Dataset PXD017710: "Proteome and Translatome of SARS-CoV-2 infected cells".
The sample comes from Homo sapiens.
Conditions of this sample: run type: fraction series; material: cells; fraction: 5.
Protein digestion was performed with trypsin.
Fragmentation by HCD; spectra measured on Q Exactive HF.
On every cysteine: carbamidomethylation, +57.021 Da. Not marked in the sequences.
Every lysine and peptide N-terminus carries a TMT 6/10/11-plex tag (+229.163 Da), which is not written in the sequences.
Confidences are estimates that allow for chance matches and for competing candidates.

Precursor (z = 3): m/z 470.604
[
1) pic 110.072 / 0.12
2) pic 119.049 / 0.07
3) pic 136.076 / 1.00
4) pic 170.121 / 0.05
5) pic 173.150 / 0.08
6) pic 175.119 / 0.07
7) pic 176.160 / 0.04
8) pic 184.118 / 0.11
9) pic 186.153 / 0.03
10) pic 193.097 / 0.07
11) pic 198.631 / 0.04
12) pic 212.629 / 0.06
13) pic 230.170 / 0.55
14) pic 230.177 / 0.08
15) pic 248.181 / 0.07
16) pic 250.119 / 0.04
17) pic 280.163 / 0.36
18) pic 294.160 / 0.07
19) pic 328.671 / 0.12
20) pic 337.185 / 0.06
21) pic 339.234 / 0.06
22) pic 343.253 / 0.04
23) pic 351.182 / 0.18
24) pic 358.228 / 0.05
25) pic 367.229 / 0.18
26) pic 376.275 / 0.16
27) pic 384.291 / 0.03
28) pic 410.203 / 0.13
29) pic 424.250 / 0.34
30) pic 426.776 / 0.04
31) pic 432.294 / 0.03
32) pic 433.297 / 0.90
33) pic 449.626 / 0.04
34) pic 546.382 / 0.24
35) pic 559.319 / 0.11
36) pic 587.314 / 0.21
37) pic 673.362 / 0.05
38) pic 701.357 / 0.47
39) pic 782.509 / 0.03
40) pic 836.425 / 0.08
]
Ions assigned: 376.275 = y1+ +K, 433.297 = y2+ +G, 546.382 = y3+ +L, 367.229 = b1+ +H, 184.118 = b1++, 424.250 = b2+ +G, 212.629 = b2++, 587.314 = b3+ +Y, 294.160 = b3++, 701.357 = b4+ +N, 351.182 = b4++, 339.234 = a1+, 559.319 = a3+, 673.362 = a4+, 110.072 = imm H, 136.076 = imm Y, 230.170 = cleaved tag
Likeliest peptide: HGYNYLGK
Confidence: 0.99
Elemental formula: C60[13C]8H102N14[15N]2O16
From protein: DNA-directed RNA polymerase III subunit RPC2 (POLR3B, Q9NW08)
Position in protein: 979-986
Order not shown by the fragments: none